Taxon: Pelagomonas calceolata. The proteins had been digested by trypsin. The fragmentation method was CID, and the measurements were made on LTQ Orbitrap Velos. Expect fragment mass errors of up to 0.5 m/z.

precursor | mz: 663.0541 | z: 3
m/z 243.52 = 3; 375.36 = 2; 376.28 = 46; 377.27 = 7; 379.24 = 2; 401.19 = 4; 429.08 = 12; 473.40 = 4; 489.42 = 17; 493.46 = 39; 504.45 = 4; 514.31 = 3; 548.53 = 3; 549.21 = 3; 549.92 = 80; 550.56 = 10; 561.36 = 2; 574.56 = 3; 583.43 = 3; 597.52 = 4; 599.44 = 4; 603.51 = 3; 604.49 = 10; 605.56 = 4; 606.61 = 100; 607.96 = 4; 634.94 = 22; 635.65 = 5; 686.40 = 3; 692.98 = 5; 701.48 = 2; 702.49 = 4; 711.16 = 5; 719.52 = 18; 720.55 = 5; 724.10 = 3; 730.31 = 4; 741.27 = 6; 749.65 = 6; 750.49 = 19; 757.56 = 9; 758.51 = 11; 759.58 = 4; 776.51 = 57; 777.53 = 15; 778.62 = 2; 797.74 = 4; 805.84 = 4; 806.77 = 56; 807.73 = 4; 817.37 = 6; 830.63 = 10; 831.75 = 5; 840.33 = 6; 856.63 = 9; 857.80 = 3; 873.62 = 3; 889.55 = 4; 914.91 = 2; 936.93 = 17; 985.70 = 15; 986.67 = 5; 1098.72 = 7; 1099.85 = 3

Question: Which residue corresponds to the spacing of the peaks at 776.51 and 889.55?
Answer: The gap is 113.04, which matches leucine or isoleucine (L/I), residue mass 113.08.

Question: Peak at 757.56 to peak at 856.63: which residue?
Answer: Taking the difference yields 99.07, in agreement with valine (V), residue mass 99.07.

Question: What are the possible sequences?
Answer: [TMT6plex]-QLQSAVELLGDDLK[TMT6plex]
Estimated probability: 99%

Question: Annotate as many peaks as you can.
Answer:
376.28: y1
377.27: y1+i
429.08: b6^2
489.42: y2
493.46: b7^2
549.92: b8^2
599.44: b3
604.49: y3
605.56: y3+i
606.61: b9^2
634.94: b10^2
701.48: y4-H2O
702.49: y4-NH3
719.52: y4
720.55: y4+i
757.56: b5
758.51: y5-H2O
759.58: y5-H2O+i
776.51: y5
777.53: y5+i
806.77: b13^2
856.63: b6
857.80: b6+i
889.55: y6
985.70: b7 or y7-NH3
1098.72: b8
1099.85: b8+i

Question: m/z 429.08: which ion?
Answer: The ion b6^2 accounts for m/z 429.08: the first 6 residues (QLQSAV), charge 2+.